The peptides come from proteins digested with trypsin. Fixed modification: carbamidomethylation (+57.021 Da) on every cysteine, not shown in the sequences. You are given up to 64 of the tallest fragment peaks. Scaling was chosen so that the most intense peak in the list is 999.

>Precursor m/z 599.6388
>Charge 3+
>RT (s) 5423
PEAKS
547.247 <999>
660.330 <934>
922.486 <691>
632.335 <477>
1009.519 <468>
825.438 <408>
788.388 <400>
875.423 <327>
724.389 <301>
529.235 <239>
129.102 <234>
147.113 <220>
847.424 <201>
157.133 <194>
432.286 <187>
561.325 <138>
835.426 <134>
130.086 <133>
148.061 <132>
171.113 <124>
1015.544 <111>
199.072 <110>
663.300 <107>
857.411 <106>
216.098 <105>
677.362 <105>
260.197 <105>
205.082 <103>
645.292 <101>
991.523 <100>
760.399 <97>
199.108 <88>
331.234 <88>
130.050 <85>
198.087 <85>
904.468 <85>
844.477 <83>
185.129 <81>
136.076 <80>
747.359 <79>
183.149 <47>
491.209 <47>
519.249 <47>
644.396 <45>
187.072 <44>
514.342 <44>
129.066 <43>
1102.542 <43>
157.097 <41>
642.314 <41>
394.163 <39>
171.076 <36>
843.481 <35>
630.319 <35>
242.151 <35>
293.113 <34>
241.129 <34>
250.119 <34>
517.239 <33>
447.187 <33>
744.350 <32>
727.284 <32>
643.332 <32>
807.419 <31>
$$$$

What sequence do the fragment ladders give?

Neutral mass 1795.895 Da (precursor m/z 599.6388, 3+).

y ions: C-terminus first, starting mass water plus a proton (19.018):
y1 147.113: +128.095 = K
y2 260.197: +113.084 = L/I
y3 331.234: +71.037 = A
y4 432.286: +101.052 = T
y5 561.325: +129.039 = E
y6 724.389: +163.064 = Y
y7 825.438: +101.049 = T
y8 922.486: +97.048 = P
y9 1009.519: +87.033 = S
Delta mass, final y ion to intact peptide (MH+): 787.38 = a stretch of undetermined residues

Beginning at a proton (1.007), read the b ions from the N-terminus:
b? 547.247: +546.240 = a stretch of undetermined residues
b? 660.330: +113.083 = L/I
b? 788.388: +128.058 = Q
b? 875.423: +87.035 = S

Reading, N- to C-terminus: (546.240 Da)LQSPTYETALK (unresolved stretches are given as masses). Read L as L or I.

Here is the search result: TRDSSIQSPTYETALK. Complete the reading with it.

546.240: TRDSS, 546.240 by calculation
Total: 1795.895 Da calculated, 1795.895 Da from the precursor.

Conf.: high, 99%
Peak labels: b(5)+ (547.247) | b(6)+ (660.330) | y(8)+ (922.486) | a(6)+ (632.335) | y(9)+ (1009.519) | y(7)+ (825.438) | b(7)+ (788.388) | b(8)+ (875.423) | y(6)+ (724.389) | b(5)-H2O+ (529.235) | y(1)-H2O+ (129.102) | y(1)+ (147.113) | a(8)+ (847.424) | internal-AL-CO (157.133) | y(4)+ (432.286) | y(5)+ (561.325) | y(1)-NH3+ (130.086) | internal-PT-CO (171.113) | internal-PTYETA (663.300) | b(8)-H2O+ (857.411) | internal-QS (216.098) | y(2)+ (260.197) | a(7)+ (760.399) | internal-PT (199.108) | y(3)+ (331.234) | internal-QS-H2O (198.087) | internal-AL (185.129) | imm(Y) (136.076) | a(5)+ (519.249) | internal-TYE (394.163) | internal-IQ (242.151) | internal-YE (293.113) | b(2)-NH3+ (241.129) | y(7)-H2O+ (807.419)